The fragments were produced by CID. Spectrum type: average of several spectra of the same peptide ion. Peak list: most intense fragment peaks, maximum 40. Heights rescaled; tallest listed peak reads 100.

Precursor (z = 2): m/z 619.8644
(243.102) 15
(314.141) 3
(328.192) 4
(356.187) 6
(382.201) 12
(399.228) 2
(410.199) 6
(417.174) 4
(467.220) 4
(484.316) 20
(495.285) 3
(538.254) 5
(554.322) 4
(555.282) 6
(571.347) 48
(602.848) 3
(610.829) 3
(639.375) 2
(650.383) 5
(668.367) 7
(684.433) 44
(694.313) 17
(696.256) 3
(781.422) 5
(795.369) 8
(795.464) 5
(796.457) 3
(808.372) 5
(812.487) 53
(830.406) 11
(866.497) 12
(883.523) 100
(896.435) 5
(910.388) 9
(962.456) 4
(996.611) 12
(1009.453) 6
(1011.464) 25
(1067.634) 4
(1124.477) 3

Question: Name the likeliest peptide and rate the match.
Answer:
- GNALAQLSPVLR 0.99

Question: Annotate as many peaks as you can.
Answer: 243.102 b3 | 328.192 a4 | 356.187 b4 | 410.199 b5-NH3 | 484.316 y4 | 538.254 b6-NH3 | 554.322 y5-NH3 | 555.282 b6 | 571.347 y5 | 668.367 b7 | 684.433 y6 | 795.464 y7-NH3 | 796.457 y7-NH3 iso1 | 812.487 y7 | 866.497 y8-NH3 | 883.523 y8 | 996.611 y9 | 1067.634 y10

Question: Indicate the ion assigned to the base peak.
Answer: The peak at m/z 883.523 comes from y8, that is, the last 8 residues (AQLSPVLR), charge 1+.